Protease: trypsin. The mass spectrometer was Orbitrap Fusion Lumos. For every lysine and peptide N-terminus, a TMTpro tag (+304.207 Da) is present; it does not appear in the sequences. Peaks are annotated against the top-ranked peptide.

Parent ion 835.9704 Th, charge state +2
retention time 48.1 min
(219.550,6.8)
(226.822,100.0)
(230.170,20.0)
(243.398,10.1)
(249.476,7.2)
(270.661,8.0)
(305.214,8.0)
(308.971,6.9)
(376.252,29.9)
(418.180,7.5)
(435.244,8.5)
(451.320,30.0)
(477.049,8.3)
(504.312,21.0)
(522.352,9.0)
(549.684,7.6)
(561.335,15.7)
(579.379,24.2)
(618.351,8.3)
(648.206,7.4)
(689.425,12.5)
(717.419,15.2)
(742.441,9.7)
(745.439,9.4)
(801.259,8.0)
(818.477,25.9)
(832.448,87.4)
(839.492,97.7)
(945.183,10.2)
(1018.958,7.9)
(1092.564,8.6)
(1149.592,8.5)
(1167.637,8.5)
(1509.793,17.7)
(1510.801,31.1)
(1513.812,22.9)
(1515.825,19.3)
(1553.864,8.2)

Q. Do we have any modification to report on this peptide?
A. No.

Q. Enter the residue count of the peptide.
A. 11 residues in total.

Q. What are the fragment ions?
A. 451.320 is y1+ +K | 522.352 is y2+ +A | 579.379 is y3+ +G | 742.441 is y4+ +Y | 839.492 is y5+ +P | 1167.637 is y9+ | 376.252 is b1+ +A | 504.312 is b2+ +Q | 561.335 is b3+ +G | 618.351 is b4+ +G | 717.419 is b5+ +V | 832.448 is b6+ +D | 1092.564 is b8+ +PY | 1149.592 is b9+ +G | 689.425 is a5+ | 305.214 is tag ion

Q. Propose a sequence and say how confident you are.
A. AQGGVDPYGAK
Certainty: 0.99
Competing matches: none

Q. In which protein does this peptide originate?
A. General secretion pathway protein D (gspD, Q6MMM9), residues 729 to 739.